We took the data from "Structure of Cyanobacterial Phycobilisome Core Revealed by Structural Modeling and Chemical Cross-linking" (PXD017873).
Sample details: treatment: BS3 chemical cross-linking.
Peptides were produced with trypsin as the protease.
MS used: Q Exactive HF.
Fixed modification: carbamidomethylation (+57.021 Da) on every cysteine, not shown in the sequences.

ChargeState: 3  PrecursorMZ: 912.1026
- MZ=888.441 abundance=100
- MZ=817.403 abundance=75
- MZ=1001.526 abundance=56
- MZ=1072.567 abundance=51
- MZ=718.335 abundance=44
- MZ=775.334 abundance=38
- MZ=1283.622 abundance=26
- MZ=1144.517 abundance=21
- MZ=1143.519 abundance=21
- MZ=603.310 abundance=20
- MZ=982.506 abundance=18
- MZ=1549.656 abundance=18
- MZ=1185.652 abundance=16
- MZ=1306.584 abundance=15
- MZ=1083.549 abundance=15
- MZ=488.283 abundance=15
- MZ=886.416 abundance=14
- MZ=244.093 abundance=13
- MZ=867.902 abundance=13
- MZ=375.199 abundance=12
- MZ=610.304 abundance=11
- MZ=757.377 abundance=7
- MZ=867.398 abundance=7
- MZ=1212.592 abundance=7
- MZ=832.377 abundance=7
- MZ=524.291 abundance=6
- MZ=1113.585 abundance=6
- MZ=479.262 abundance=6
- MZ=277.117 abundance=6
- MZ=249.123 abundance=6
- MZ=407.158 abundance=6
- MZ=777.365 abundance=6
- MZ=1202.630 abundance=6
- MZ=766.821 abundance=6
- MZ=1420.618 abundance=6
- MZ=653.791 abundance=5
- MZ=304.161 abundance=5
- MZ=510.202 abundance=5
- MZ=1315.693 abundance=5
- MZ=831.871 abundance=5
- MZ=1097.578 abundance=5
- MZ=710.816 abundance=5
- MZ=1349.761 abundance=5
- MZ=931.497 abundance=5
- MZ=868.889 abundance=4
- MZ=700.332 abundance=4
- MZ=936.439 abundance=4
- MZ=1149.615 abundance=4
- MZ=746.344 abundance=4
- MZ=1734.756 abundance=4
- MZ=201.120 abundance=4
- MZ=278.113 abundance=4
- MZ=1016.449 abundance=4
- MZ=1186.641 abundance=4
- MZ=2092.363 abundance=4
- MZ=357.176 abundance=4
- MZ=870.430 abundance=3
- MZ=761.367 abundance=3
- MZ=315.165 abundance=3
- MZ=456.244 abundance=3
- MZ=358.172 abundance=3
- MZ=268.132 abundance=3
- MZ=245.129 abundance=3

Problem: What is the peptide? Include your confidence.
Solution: DLHLMFEEQYNELALAVDDIAER (high, 99%)

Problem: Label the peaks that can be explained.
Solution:
888.441 → y8
817.403 → y7
1001.526 → y9
1072.567 → y10
718.335 → y6
775.334 → b12^2
1144.517 → b9 13C
1143.519 → b9
603.310 → y5
1549.656 → b12
1185.652 → y11
1306.584 → b10
488.283 → y4
886.416 → b7
244.093 → int NE
867.902 → b14^2 13C
375.199 → y3
610.304 → b5
757.377 → b6
867.398 → b14^2
832.377 → b13^2 13C
479.262 → b4
277.117 → int FE
249.123 → int FE-28
407.158 → int YNE
766.821 → b12-17^2
1420.618 → b11
653.791 → b10^2
304.161 → y2
831.871 → b13^2
710.816 → b11^2
700.332 → y6-18
201.120 → a2
278.113 → int YN
357.176 → int NEL
870.430 → y8-18
358.172 → y3-17

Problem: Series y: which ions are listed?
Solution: y2, y3, y4, y5, y6, y7, y8, y9, y10 and y11.